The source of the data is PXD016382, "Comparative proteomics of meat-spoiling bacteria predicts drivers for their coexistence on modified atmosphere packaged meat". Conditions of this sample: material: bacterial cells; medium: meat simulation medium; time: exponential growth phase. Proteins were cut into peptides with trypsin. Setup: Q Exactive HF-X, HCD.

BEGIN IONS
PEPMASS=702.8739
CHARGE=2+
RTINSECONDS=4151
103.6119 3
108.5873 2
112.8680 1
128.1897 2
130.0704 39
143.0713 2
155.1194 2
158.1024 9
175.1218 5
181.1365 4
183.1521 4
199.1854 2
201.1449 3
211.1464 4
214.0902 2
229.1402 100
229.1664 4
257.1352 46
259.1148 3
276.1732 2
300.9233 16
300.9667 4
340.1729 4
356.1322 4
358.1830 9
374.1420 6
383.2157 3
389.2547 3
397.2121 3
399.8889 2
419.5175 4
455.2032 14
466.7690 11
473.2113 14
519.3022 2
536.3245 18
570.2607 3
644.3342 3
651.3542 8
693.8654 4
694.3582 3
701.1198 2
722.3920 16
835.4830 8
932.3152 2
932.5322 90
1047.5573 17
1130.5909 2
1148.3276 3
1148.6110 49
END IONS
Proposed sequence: [Delta:H(2)C(2)]-VMTDPIADFLTR
Certainty: 80%
Alternative assignments: -
Peak assignments:
175.1218: y1
183.1521: int PI-CO
211.1464: int PI
229.1402: a2
257.1352: b2
276.1732: y2
340.1729: b3-H2O
358.1830: b3
389.2547: y3
397.2121: int DPIA
455.2032: b4-H2O
466.7690: y8++
473.2113: b4
519.3022: y4-NH3
536.3245: y4
570.2607: b5
651.3542: y5
693.8654: precursor-H2O++
694.3582: precursor-NH3++
722.3920: y6
835.4830: y7
932.5322: y8
1047.5573: y9
1130.5909: y10-H2O
1148.6110: y10